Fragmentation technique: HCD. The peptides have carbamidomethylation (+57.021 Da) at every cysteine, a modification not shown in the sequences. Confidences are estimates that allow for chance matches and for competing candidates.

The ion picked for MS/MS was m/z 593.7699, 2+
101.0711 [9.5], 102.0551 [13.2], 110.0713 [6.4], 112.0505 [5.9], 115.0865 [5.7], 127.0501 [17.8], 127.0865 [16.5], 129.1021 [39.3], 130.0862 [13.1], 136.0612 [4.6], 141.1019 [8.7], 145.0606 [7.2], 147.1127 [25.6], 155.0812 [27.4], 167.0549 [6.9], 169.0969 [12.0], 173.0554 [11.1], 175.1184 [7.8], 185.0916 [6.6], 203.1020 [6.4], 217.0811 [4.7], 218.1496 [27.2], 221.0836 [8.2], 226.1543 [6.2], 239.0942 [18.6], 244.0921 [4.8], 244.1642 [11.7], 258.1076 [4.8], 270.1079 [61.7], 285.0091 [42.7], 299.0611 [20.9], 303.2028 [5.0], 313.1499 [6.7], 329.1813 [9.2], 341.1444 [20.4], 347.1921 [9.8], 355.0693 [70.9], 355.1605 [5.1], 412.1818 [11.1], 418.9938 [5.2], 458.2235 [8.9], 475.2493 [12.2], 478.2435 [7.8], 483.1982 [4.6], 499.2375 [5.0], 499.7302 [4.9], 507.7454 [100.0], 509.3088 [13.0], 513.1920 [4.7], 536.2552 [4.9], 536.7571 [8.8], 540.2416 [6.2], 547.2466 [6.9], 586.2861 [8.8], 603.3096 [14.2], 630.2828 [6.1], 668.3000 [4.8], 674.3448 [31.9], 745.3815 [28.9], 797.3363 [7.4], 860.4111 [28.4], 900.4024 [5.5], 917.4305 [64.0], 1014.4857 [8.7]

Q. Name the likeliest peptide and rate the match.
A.
1) GDPGDAAQQEAK: 0.99

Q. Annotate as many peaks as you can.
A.
147.1127  y1
218.1496  y2
347.1921  y3
475.2493  y4
603.3096  y5
674.3448  y6
745.3815  y7
860.4111  y8
917.4305  y9
1014.4857  y10
507.7454  y10 2+
173.0554  b2
270.1079  b3
513.1920  b6
129.1021  y1-H2O
130.0862  y1-NH3
329.1813  y3-H2O
458.2235  y4-NH3
586.2861  y5-NH3
900.4024  y9-NH3
499.2375  y10-NH3 2+
145.0606  a2
127.0865  int. PG-CO
155.0812  int. PG
244.0921  int. GDA
258.1076  int. QE
341.1444  int. PGDA
412.1818  int. PGDAA
540.2416  int. PGDAAQ
101.0711  immonium Q
102.0551  immonium E